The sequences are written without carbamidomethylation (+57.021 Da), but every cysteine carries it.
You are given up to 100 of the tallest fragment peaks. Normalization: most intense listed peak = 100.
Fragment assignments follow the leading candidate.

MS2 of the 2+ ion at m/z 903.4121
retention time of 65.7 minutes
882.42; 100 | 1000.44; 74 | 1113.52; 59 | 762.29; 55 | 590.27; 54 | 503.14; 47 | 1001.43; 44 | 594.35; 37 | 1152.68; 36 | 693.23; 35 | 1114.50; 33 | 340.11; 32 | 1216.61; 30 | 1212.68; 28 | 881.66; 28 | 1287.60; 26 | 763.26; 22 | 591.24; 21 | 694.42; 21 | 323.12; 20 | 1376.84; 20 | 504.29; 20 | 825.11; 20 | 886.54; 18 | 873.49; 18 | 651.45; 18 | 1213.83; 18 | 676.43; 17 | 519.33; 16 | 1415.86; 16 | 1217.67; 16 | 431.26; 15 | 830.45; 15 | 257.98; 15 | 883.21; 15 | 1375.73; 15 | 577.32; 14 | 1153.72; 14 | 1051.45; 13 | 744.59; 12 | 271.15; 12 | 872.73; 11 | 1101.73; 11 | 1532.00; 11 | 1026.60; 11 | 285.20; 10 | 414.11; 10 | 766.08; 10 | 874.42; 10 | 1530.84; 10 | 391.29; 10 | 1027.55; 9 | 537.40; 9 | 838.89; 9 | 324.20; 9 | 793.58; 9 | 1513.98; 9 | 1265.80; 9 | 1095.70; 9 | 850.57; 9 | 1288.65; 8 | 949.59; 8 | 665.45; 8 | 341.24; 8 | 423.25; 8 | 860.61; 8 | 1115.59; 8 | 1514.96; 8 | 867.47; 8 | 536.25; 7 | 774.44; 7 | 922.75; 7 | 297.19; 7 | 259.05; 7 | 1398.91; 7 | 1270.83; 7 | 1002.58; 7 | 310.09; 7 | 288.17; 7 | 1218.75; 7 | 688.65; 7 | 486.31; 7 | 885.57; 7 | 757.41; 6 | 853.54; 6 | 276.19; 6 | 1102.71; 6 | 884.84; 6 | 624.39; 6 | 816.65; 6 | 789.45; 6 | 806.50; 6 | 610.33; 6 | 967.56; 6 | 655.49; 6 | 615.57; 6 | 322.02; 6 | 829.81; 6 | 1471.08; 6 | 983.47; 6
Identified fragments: y2 +QE 276.19; y3 +D 391.29; y4 +K 519.33; y5 +A 590.27; y7 +GD 762.29; y9 +TH 1000.44; y10 +I 1113.52; y11 +V 1212.68; y12 +Y 1375.73; y14 2+ +IC 825.11; b2 +(carb)-NI 271.15; b3 +C 431.26; b4 +Y 594.35; b5 +V 693.23; b6 +I 806.50; b10 1216.61; b11 +A 1287.60; b12 +K 1415.86; b13 +D 1530.84; b13 2+ 766.08; y9-NH3 983.47; b3-NH3 414.11; b4-NH3 577.32; b5-NH3 676.43; b6-NH3 789.45; b8-H2O 1026.60; a5 665.45; y5 isotope 591.24; y7 isotope 763.26; y9 isotope 1001.43; y10 isotope 1114.50; y11 isotope 1213.83; b10 isotope 1217.67; b11 isotope 1288.65; b13 isotope 1532.00
Matches:
1. (carb)-NICYVITHGDAKDQE: favoured, 70%
2. another sequence or form: outside chance, 30%

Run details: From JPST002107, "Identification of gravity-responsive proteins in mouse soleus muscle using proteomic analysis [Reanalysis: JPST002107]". Sample from Mus musculus. Proteolysis: trypsin. Run on LTQ Orbitrap Elite, fragmented with CID. Fragment masses are of low resolution, good to about 0.5 m/z.